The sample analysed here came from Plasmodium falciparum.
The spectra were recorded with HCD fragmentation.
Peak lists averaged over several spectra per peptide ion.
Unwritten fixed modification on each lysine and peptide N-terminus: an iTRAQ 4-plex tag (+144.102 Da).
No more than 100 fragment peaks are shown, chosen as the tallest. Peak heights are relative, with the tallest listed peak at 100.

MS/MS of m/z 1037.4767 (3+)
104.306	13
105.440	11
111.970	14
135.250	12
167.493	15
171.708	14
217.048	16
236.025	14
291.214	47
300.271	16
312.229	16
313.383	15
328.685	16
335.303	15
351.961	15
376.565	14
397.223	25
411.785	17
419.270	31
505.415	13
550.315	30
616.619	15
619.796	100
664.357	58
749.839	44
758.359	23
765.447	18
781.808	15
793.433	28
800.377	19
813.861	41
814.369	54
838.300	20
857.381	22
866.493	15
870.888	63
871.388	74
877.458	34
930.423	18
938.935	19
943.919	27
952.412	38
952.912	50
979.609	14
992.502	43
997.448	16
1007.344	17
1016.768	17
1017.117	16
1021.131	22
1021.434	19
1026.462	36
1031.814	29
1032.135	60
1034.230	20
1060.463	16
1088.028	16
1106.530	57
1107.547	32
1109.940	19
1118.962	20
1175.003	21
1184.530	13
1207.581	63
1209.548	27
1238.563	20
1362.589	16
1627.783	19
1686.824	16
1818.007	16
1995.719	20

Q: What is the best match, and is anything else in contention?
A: NKFDSENDMEQNYTNDNVNMQK (99%)

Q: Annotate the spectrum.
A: 291.214 -> y1 | 397.223 -> b4++ | 419.270 -> y2 | 550.315 -> y3 | 619.796 -> b8++ | 664.357 -> y4 | 749.839 -> b10++ | 765.447 -> a4 | 793.433 -> b4 | 813.861 -> b11++ | 814.369 -> b11++ iso1 | 870.888 -> b12++ | 871.388 -> y13++ | 877.458 -> y6 | 943.919 -> b13-NH3++ | 952.412 -> b13++ | 952.912 -> b13++ iso1 | 992.502 -> y7 | 1031.814 -> precursor-NH3+++ | 1032.135 -> precursor-NH3+++ iso1 | 1106.530 -> y8 | 1107.547 -> y8 iso1 | 1207.581 -> y9 | 1238.563 -> b8

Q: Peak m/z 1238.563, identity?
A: m/z 1238.563 = b8; the first 8 residues (NKFDSEND), charge 1+.